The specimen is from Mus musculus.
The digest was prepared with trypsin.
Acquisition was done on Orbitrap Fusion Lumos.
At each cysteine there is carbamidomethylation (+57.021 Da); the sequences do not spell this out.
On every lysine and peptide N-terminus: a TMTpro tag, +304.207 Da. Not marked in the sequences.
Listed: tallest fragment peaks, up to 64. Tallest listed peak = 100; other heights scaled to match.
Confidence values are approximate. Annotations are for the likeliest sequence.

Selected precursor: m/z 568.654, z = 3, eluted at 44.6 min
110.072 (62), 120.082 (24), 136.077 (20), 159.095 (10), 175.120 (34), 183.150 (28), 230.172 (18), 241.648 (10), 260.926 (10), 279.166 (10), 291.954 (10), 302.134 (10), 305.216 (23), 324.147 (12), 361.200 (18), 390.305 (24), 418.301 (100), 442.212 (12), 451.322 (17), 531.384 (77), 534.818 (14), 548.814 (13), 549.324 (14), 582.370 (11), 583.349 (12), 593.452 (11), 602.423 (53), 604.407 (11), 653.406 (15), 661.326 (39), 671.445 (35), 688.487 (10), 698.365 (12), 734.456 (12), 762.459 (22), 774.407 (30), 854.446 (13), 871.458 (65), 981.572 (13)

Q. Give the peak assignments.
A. y1 (175.120); y2 (361.200); y4 (661.326); y5 (774.407); y6 (871.458); b1 (418.301); b2 (531.384); b3 (602.423); b4 (762.459); y6-NH3 (854.446); a1 (390.305); a4 (734.456); internal-HW (324.147); internal-CAPL (442.212); immonium H (110.072); immonium Y (136.077); immonium W (159.095); intact tag (305.216)

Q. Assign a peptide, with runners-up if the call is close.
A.
- ILACAPLYHWR [high, 99%]